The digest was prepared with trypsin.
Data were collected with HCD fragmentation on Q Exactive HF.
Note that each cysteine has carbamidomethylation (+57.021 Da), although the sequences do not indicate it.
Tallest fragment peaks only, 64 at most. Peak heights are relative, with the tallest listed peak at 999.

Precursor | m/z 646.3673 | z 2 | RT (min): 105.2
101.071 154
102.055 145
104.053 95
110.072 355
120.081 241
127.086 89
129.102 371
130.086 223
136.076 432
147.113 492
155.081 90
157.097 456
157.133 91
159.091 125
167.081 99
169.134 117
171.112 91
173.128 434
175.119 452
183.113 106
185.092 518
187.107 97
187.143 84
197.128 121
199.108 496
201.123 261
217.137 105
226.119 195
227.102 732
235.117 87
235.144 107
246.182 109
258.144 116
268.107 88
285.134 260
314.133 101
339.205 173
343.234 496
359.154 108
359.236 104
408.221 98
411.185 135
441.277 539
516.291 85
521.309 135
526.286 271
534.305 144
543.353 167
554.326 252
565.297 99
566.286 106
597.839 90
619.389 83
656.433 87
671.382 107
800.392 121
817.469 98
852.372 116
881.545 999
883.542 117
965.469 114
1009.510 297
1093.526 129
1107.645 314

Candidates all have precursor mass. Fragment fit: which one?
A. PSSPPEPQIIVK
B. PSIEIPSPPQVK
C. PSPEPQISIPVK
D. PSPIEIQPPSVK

Answer C: PSPEPQISIPVK.

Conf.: 99%
Fragment annotation:
101.071,immonium Q
102.055,immonium E
129.102,y1-H2O
130.086,y1-NH3
147.113,y1
157.097,a2
167.081,b2-H2O
185.092,b2
246.182,y2
314.133,internal SPE
339.205,internal PQI
343.234,y3
411.185,b4
441.277,y8^2
543.353,y5
554.326,y10^2
565.297,internal PEPQI
597.839,y11^2
656.433,y6
881.545,y8
1107.645,y10